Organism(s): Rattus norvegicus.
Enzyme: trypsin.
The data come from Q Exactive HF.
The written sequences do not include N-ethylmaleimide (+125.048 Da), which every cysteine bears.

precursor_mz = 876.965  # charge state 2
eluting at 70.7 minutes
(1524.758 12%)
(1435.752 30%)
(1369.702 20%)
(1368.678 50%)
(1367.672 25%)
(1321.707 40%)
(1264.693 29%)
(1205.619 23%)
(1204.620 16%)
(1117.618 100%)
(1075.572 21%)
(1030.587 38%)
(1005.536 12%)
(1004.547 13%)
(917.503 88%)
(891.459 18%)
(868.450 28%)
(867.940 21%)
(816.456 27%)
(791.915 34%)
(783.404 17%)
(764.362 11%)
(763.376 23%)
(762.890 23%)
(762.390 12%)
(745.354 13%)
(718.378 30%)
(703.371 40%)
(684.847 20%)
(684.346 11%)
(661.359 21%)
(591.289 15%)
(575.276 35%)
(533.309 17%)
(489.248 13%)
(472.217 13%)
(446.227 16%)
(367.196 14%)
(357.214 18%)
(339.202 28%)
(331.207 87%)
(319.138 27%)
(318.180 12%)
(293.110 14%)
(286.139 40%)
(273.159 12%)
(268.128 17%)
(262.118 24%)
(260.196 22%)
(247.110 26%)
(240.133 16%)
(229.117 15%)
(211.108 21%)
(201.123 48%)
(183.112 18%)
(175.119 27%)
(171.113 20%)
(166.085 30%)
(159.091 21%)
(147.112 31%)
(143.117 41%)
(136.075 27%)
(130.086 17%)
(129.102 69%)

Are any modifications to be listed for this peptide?
No reportable modification.

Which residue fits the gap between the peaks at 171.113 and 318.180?
Gap of 147.067 observed, consistent with residue mass 147.068 for phenylalanine (F).

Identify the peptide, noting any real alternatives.
GIFNGFSITLKEDGVR 99%

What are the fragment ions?
175.12 → y(1) +R
331.21 → y(3) +GV
575.28 → y(5) +ED
703.37 → y(6) +K
816.46 → y(7) +L
917.50 → y(8) +T
1030.59 → y(9) +I
1117.62 → y(10) +S
1264.69 → y(11) +F
1321.71 → y(12) +G
661.36 → y(12) 2+
1435.75 → y(13) +N
718.38 → y(13) 2+
791.92 → y(14) 2+ +F
171.11 → b(2) +GI
318.18 → b(3) +F
489.25 → b(5) +NG
783.40 → y(14)-NH3 2+
472.22 → b(5)-NH3
143.12 → a(2)
868.45 → prec-NH3 2+
183.11 → int. SI-H2O
201.12 → int. SI
262.12 → int. FN
319.14 → int. FNG
Looks chimeric with: EVGVYEALKDDSWLK/2 at m/z 876.44, with y(1) 147.11, b(2) 229.12, y(2) 260.20, b(3) 286.14, y(4) 533.31, y(7) 891.46, y(9) 1075.57, y(10) 1204.62, y(11) 1367.67